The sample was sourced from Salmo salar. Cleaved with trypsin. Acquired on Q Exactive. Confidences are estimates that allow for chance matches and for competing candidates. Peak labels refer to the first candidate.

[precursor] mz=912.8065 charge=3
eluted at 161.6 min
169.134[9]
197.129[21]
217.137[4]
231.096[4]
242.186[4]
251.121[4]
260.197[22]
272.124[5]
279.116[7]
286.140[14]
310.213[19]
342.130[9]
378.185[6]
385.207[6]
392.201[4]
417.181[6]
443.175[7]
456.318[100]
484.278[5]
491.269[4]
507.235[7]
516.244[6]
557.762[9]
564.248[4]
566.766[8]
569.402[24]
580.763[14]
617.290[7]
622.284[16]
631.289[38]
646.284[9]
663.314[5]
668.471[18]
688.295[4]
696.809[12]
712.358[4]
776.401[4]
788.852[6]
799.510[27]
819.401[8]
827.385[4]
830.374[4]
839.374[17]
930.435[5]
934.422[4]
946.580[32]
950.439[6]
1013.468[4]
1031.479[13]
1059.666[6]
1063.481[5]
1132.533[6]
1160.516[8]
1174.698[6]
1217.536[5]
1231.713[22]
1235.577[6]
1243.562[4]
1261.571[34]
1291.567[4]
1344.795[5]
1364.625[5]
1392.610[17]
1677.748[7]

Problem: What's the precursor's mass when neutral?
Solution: 2735.398 Da, which is the difference m/z − 1.00728 multiplied by 3.

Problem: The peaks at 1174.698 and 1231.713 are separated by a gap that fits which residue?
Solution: The two peaks differ by 57.015; this matches glycine (G), residue mass 57.021.

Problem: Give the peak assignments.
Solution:
- 260.20: y2 +IK
- 456.32: y4 +PV
- 569.40: y5 +L
- 668.47: y6 +V
- 799.51: y7 +M
- 946.58: y8 +F
- 1059.67: y9 +L
- 1174.70: y10 +D
- 1231.71: y11 +G
- 1344.80: y12 +L
- 443.18: b4
- 712.36: b6 +IR
- 827.39: b7 +D
- 1031.48: b9 +GF
- 516.24: b9++
- 1132.53: b10 +T
- 566.77: b10++
- 1261.57: b11 +E
- 631.29: b11++
- 1392.61: b12 +M
- 696.81: b12++
- 1677.75: b15 +LGD
- 839.37: b15++
- 242.19: y2-H2O
- 1013.47: b9-H2O
- 507.24: b9-H2O++
- 557.76: b10-H2O++
- 1243.56: b11-H2O
- 622.28: b11-H2O++
- 688.30: b12-NH3++
- 830.37: b15-H2O++
- 169.13: internal PV-CO
- 197.13: internal PV
- 231.10: internal TE
- 251.12: internal FM-CO
- 279.12: internal FM
- 286.14: internal LGD
- 310.21: internal VLP
- 342.13: internal PED
- 378.19: internal FMV
- 392.20: internal LFM
- 417.18: internal MLGD
- 491.27: internal LFMV

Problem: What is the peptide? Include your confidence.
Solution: TPEDIRDGFTEMLGDLFMVLPVIK
Match probability: 0.99

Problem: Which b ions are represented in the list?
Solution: b4, b6, b7, b9, b10, b11, b12 and b15.

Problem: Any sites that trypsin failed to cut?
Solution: 1 found, after R6.